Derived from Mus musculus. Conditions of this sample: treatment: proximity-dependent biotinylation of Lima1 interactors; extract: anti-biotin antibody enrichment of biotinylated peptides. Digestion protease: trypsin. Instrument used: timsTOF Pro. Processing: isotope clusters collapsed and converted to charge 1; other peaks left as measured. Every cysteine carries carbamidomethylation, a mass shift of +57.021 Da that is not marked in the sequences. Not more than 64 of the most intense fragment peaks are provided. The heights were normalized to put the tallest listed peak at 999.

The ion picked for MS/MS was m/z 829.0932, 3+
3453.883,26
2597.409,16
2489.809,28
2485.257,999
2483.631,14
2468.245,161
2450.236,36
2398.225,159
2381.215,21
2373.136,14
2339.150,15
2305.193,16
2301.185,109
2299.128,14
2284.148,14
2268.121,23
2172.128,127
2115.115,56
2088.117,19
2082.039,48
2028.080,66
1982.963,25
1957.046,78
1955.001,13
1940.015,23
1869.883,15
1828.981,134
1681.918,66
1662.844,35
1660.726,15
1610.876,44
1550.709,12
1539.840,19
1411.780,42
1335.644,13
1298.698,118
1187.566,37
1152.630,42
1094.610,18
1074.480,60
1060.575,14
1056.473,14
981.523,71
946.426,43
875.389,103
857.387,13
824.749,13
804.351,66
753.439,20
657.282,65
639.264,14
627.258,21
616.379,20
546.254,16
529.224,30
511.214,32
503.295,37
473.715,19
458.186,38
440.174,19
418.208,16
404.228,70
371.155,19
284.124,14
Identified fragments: 404.23 = y3, 503.30 = y4, 616.38 = y5, 753.44 = y6, 981.52 = y8, 1094.61 = y9, 1298.70 = y11, 1411.78 = y12, 1539.84 = y13, 1610.88 = y14, 1681.92 = y15, 1828.98 = y16, 1957.05 = y17, 2028.08 = y18, 2115.12 = y19, 2172.13 = y20, 2301.19 = y21, 2398.23 = y22, 371.16 = b4, 458.19 = b5, 529.22 = b6, 657.28 = b7, 804.35 = b8, 875.39 = b9, 946.43 = b10, 1074.48 = b11, 1187.57 = b12, 1869.88 = b18, 1982.96 = b19, 2082.04 = b20, 2268.12 = b21, 2339.15 = b22, 1940.02 = y17-17, 2284.15 = y21-17, 2381.22 = y22-17, 440.17 = b5-18, 511.21 = b6-18, 1056.47 = b11-18, 2485.26 = parent, 284.12 = int PEG, 418.21 = int AQFA
Match: SPEGSAQFAAQIFGLNNHLVWAK (high, 99%)
Cleavages seen: 20 of 22
Source protein: Bifunctional phosphoribosylaminoimidazole carboxylase/phosphoribosylaminoimidazole succinocarboxamide synthetase (Paics, Q9DCL9)
Residues: 379-401
Organism: Mus musculus
Measured neutral mass: 2484.258 Da
Cleavage: one end was not made by the enzyme
Order not fixed by the main ion series: F13-G14